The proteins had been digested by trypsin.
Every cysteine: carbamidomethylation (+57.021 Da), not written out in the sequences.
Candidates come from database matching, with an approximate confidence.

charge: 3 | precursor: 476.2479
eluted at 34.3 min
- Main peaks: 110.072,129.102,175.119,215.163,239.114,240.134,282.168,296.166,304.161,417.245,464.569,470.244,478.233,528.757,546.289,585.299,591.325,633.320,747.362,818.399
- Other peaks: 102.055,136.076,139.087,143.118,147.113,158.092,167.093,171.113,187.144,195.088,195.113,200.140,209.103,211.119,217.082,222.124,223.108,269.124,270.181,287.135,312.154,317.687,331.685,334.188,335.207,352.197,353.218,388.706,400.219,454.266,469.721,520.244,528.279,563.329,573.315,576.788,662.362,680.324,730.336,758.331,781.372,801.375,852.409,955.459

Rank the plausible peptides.
EKLTHANSEIER
Match confidence: 0.99

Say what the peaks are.
y1 (175.119), y2 (304.161), y3 (417.245), y4 (546.289), y5 (633.320), y6 (747.362), y7 (818.399), y8 (955.459), y8 2+ (478.233), y9 2+ (528.757), y10 2+ (585.299), y1-NH3 (158.092), y2-NH3 (287.135), y3-NH3 (400.219), y4-H2O (528.279), y6-NH3 (730.336), y7-NH3 (801.375), y8-NH3 2+ (469.721), y9-NH3 2+ (520.244), y10-NH3 2+ (576.788), b2-H2O (240.134), b3-H2O (353.218), b4-H2O (454.266), b5-H2O (591.325), b5-H2O 2+ (296.166), b6-H2O (662.362), b6-H2O 2+ (331.685), b7-H2O 2+ (388.706), a1 (102.055), parent-H2O 3+ (470.244), int HA (209.103), int TH-CO (211.119), int SE (217.082), int TH (239.114), int LTH-H2O (334.188), int LTH (352.197), imm H (110.072)

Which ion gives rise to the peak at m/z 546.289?
m/z 546.289: y4, the last 4 residues (EIER), charge 1+.

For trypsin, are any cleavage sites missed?
1 skipped, after K2.

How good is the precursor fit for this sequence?
Theory gives m/z 476.2477; the error is then +0.5 ppm.

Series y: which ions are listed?
y1, y2, y3, y4, y5, y6, y7, y8, y9 and y10.